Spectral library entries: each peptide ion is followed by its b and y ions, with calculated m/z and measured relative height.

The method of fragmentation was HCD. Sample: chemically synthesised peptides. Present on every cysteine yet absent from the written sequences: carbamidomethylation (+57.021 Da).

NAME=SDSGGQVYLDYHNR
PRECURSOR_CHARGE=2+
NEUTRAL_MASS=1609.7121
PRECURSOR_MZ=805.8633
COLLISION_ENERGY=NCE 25
# ProductMz	relative abundance	Ion
175.12	0.039	y1
289.16	0.160	y2
426.22	0.130	y3
532.20	0.232	b6
589.28	0.288	y4
631.27	0.267	b7
632.81	0.064	y10(2+)
661.32	0.071	y11(2+)
704.31	0.309	y5
704.83	0.534	y12(2+)
762.35	0.368	y13(2+)
794.33	0.078	b8
817.40	0.410	y6
907.42	0.049	b9
980.46	1.000	y7
1022.44	0.048	b10
1079.53	0.439	y8
$$$$

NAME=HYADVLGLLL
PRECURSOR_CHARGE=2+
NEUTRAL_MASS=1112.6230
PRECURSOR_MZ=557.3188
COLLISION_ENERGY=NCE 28
# ProductMz	relative abundance	Ion
132.10	0.073	y1
245.19	0.329	y2
301.13	0.036	b2
350.18	0.029	b6(2+)
378.69	0.122	b7(2+)
435.23	0.057	b8(2+)
586.26	0.117	b5
699.35	0.068	b6
756.37	0.865	b7
869.45	1.000	b8
982.54	0.082	b9
$$$$

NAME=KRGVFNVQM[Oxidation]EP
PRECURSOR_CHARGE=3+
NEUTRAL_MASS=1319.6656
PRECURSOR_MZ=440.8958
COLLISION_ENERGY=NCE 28
# ProductMz	relative abundance	Ion
116.07	1.000	y1
285.20	0.013	b2
294.68	0.013	b5(2+)
351.71	0.059	b6(2+)
401.24	0.187	b7(2+)
465.27	0.520	b8(2+)
538.79	0.312	b9(2+)
588.36	0.046	b5
603.31	0.218	b10(2+)
702.40	0.068	b6
801.47	0.106	b7
929.53	0.069	b8
$$$$

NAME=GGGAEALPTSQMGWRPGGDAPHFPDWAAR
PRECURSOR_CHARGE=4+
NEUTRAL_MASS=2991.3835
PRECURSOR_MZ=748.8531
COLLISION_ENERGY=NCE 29
# ProductMz	relative abundance	Ion
115.05	0.005	b2
172.07	0.056	b3
175.12	0.034	y1
243.11	0.070	b4
372.15	0.054	b5
431.71	0.011	y7(2+)
443.19	0.139	b6
500.24	0.033	y8(2+)
503.27	0.075	y4
548.77	0.040	y9(2+)
556.27	0.115	b7
584.29	0.086	y10(2+)
715.35	0.145	y6
747.01	0.038	y20(3+)
747.35	0.057	y14(2+)
780.70	0.029	y21(3+)
792.37	0.014	b24(3+)
813.05	1.000	y22(3+)
825.40	0.050	y15(2+)
850.74	0.160	y23(3+)
862.42	0.093	y7
917.43	0.020	y25(3+)
918.44	0.044	y16(2+)
946.95	0.050	y17(2+)
999.48	0.023	y8
1012.47	0.034	y18(2+)
1120.02	0.045	y20(2+)
1170.54	0.031	y21(2+)
1219.07	0.041	y22(2+)
$$$$

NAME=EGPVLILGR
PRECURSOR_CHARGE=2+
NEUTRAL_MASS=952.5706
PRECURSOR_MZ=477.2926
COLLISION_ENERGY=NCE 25
# ProductMz	relative abundance	Ion
175.12	0.020	y1
187.07	0.022	b2
232.14	0.214	y2
284.12	0.021	b3
286.20	0.011	y5(2+)
335.73	0.002	y6(2+)
345.22	0.522	y3
383.19	0.044	b4
384.26	0.676	y7(2+)
412.77	0.045	y8(2+)
458.31	1.000	y4
496.28	0.057	b5
571.39	0.685	y5
609.36	0.018	b6
670.46	0.072	y6
722.44	0.006	b7
767.51	0.040	y7
779.47	0.001	b8
824.54	0.010	y8
$$$$

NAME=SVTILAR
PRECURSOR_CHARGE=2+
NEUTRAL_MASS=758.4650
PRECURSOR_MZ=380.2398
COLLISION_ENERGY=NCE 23
# ProductMz	relative abundance	Ion
175.12	0.023	y1
187.11	0.261	b2
246.16	0.030	y2
287.19	0.050	y5(2+)
288.16	0.051	b3
336.72	0.014	y6(2+)
359.24	0.210	y3
401.24	0.005	b4
472.32	0.133	y4
573.37	1.000	y5
672.44	0.005	y6
$$$$

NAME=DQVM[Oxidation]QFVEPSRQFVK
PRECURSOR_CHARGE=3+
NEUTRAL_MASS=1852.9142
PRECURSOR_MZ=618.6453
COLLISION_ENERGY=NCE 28
# ProductMz	relative abundance	Ion
147.11	0.086	y1
244.09	0.725	b2
246.18	0.035	y2
343.16	0.147	b3
431.25	0.140	y7(2+)
490.20	0.042	b4
495.77	0.120	y8(2+)
545.31	0.103	y9(2+)
618.84	0.829	y10(2+)
682.87	0.362	y11(2+)
756.39	0.876	y12(2+)
805.92	1.000	y13(2+)
861.49	0.122	y7
990.54	0.057	y8
1089.61	0.038	y9
1236.67	0.014	y10
$$$$